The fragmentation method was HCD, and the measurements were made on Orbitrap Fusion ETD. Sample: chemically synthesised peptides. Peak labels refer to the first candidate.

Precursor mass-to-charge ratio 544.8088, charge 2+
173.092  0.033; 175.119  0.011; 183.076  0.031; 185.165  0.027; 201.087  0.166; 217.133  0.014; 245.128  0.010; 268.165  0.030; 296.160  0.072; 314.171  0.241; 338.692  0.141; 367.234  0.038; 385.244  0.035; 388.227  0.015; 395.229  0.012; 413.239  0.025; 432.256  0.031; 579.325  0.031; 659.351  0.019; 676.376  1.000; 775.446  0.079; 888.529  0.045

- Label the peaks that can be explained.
  * 175.119 = y1
* 432.256 = y4
* 579.325 = y5
* 676.376 = y6
* 338.692 = y6 2+
* 775.446 = y7
* 388.227 = y7 2+
* 888.529 = y8
* 201.087 = b2
* 314.171 = b3
* 413.239 = b4
* 659.351 = y6-NH3
* 183.076 = b2-H2O
* 296.160 = b3-H2O
* 395.229 = b4-H2O
* 173.092 = a2
* 385.244 = a4
* 217.133 = internal PF-CO
* 245.128 = internal PF

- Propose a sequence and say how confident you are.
  EALVPFSLGR
Confidence: 0.99

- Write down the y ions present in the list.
  y1, y4, y5, y6, y7 and y8.

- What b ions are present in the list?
  b2, b3 and b4.

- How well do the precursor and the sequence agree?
  Expected m/z 544.8086; deviation +0.4 ppm.